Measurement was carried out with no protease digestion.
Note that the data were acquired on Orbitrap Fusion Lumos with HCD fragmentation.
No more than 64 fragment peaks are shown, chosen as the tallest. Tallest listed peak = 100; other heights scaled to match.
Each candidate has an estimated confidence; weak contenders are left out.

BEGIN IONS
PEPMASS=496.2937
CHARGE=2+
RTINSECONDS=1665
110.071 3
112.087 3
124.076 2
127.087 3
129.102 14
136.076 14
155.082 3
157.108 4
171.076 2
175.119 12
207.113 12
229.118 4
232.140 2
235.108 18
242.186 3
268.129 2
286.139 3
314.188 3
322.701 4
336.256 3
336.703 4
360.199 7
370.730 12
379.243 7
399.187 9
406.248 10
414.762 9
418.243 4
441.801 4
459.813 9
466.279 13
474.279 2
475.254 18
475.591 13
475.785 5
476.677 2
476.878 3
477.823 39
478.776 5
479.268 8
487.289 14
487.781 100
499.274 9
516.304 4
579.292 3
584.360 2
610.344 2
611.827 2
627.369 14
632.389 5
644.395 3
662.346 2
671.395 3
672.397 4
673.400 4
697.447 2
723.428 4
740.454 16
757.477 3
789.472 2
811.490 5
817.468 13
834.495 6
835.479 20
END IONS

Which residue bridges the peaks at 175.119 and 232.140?
The interval measures 57.021 and matches glycine (G), residue mass 57.021.

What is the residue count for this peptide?
8 residues.

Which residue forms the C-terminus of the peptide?
Arginine, R.

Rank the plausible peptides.
YALKRQGR [confident, 99%]

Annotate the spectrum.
[(175.119, "y(1)"), (232.140, "y(2)"), (360.199, "y(3)"), (516.304, "y(4)"), (644.395, "y(5)"), (322.701, "y(5)(2+)"), (757.477, "y(6)"), (379.243, "y(6)(2+)"), (414.762, "y(7)(2+)"), (235.108, "b(2)"), (632.389, "b(5)"), (817.468, "b(7)"), (157.108, "y(1)-18"), (499.274, "y(4)-17"), (627.369, "y(5)-17"), (314.188, "y(5)-17(2+)"), (740.454, "y(6)-17"), (370.730, "y(6)-17(2+)"), (811.490, "y(7)-17"), (406.248, "y(7)-17(2+)"), (207.113, "a(2)"), (789.472, "a(7)"), (487.289, "precursor-18(2+)"), (487.781, "precursor-17(2+)"), (242.186, "int LK"), (112.087, "imm(R-17)"), (136.076, "imm(Y)")]

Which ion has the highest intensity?
For m/z 487.781, the assignment is precursor-17(2+): the whole peptide after loss of ammonia.

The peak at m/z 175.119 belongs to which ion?
That's y(1) at m/z 175.119, in other words the last residue (R), charge 1+.

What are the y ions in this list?
y1, y2, y3, y4, y5, y6 and y7.

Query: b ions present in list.
b2, b5 and b7.